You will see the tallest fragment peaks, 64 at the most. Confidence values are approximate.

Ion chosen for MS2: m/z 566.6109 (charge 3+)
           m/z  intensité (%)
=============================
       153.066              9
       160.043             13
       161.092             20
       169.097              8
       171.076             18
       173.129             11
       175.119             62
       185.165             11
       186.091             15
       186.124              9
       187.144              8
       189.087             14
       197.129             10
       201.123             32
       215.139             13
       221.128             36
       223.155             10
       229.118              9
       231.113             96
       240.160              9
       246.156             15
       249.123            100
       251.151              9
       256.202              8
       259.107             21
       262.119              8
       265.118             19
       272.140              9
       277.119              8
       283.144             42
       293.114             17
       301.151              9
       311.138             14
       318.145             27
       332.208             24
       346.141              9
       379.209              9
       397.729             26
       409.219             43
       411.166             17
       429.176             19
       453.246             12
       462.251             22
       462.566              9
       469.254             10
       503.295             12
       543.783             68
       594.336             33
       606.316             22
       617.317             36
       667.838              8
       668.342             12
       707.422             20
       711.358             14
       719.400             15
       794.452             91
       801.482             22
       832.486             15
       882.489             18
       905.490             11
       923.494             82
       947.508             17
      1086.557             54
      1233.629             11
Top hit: EFSTFYESLK(cam)YAR
Match probability: 90%
Next best: n/a
Mods: carbamidomethylation on K10 | Explained intensity: 64% | Backbone bonds with an ion: 11 of 12 | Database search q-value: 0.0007 | Protein match: Serine-protein kinase ATM (ATM, Q13315) | Location: 2139-2151 | Organism: Homo sapiens | Precursor neutral mass: 1696.811 Da
Peak annotations: 161.092 = internal-ST-CO, 171.076 = internal-ST-H2O, 173.129 = internal-SL-CO, 175.119 = y1, 189.087 = internal-ST, 201.123 = internal-SL, 246.156 = y2, 249.123 = a2, 259.107 = b2-H2O, 265.118 = internal-YE-CO, 277.119 = b2, 283.144 = internal-FY-CO, 293.114 = internal-YE, 311.138 = internal-FY, 346.141 = b3-H2O, 397.729 = y6^2+, 409.219 = y3, 453.246 = y7-H2O^2+, 462.251 = y7^2+, 543.783 = y8^2+, 594.336 = y4, 617.317 = y9^2+, 667.838 = y10^2+, 668.342 = y10^2+ 13C, 707.422 = y5, 711.358 = y11^2+, 794.452 = y6, 905.490 = y7-H2O, 923.494 = y7, 1086.557 = y8, 1233.629 = y9

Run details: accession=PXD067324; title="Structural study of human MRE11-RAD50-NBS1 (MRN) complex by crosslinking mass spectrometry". The sample was prepared from Homo sapiens. Crosslinking mass spectrometry of purified recombinant human MRE11-RAD50-NBS1 (MRN) complex bound to DNA in the presence of ATM, to support cryo-EM structural models of DNA end sensing. One crosslinked gel sample was injected twice with two stepped collision energy settings. Experimental condition: material: purified recombinant MRN complex with ATM and DNA; strain: Expi293F (expression host); treatment: BS3 crosslinking with 80 bp dsDNA, ATP and ATM; extract: in-gel trypsin digest. Protease used: trypsin. For these measurements the instrument was Orbitrap Exploris 480. Multiply charged fragments may be listed at their singly charged m/z, since the data were charge-deconvoluted.